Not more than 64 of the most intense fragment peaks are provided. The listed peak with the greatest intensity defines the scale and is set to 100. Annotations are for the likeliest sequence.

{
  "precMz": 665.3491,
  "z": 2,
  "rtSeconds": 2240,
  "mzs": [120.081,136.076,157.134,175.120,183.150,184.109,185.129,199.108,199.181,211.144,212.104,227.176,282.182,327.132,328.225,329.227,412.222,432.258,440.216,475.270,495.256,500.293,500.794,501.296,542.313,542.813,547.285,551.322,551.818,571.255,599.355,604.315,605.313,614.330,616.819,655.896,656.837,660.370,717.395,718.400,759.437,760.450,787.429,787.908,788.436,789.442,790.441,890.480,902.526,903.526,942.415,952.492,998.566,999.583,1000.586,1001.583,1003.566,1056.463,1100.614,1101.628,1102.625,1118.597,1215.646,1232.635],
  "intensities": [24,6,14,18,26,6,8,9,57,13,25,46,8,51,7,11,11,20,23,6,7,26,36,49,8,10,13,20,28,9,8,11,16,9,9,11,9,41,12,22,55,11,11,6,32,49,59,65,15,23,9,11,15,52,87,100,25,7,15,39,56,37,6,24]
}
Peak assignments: 175.120 is y1; 184.109 is a2; 212.104 is b2; 327.132 is b3; 412.222 is a4; 432.258 is y3; 440.216 is b4; 547.285 is y4; 571.255 is b5; 616.819 is y10^2; 656.837 is p-NH3^2; 660.370 is y5; 759.437 is y6; 890.480 is y7; 1003.566 is y8; 1118.597 is y9; 1232.635 is y10
Assignment: PNDLMVLDKER
Reliability: confident, 99%
Close rivals: none found
Modified residues: none
Calculated monoisotopic mass: 1328.6758 Da
Error: +5.9 ppm
Intensity explained: 28%
Order not shown by the fragments: K9-E10

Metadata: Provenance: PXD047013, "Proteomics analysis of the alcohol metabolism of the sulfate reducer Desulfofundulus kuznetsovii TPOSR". The biological material was derived from Desulfofundulus sp. TPOSR. The sample: strain: TPOSR (DSM 110707); genome: GCF_011393055.1; material: cells; treatment: lactate (20 mM) as electron donor; time: mid-exponential phase. Digest: trypsin. Fragmentation: HCD; instrument: Orbitrap Exploris 480.